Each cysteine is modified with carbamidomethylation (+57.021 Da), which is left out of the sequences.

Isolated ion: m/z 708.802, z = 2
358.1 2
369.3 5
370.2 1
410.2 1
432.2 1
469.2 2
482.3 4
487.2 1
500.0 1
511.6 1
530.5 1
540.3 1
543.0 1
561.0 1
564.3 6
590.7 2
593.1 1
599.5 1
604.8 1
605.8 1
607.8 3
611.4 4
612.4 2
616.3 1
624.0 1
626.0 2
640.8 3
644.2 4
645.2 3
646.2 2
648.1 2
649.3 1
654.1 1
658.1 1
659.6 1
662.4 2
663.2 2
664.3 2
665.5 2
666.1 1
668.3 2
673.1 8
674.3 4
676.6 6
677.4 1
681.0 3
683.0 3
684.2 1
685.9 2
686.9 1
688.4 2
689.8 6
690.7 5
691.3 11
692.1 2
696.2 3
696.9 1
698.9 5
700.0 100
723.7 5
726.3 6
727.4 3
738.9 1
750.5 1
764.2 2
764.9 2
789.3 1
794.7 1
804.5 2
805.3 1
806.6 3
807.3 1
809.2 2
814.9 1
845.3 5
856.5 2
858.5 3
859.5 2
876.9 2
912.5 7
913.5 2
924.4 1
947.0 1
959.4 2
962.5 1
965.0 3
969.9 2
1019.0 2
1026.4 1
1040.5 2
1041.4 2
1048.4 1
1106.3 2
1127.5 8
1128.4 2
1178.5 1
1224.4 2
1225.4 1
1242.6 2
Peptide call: ECSQWDELGHR, 0.99
Calculated mass: 1415.5888 Da
Explained intensity: 50%
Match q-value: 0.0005
Observed mass: 1415.589 Da
Peak annotations: 369.3 = y3, 482.3 = y4, 611.4 = y5, 726.3 = y6, 912.5 = y7, 1127.5 = y9, 564.3 = y9 2+, 691.3 = b5, 673.1 = b5-H2O, 700.0 = p-H2O 2+, 370.2 = y3 isotope, 612.4 = y5 isotope, 727.4 = y6 isotope, 913.5 = y7 isotope, 1128.4 = y9 isotope

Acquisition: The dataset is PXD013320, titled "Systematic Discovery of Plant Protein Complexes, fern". The biological material was derived from Ceratopteris richardii. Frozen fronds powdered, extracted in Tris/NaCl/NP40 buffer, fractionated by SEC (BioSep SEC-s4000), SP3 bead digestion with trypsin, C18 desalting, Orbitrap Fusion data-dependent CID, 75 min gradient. Sample details: run type: fraction series; material: frond extract; extract: native extract, size exclusion chromatography. Protease used: trypsin. Instrument | Orbitrap Fusion. Fragments were measured at unit resolution, so match them within 0.5 m/z.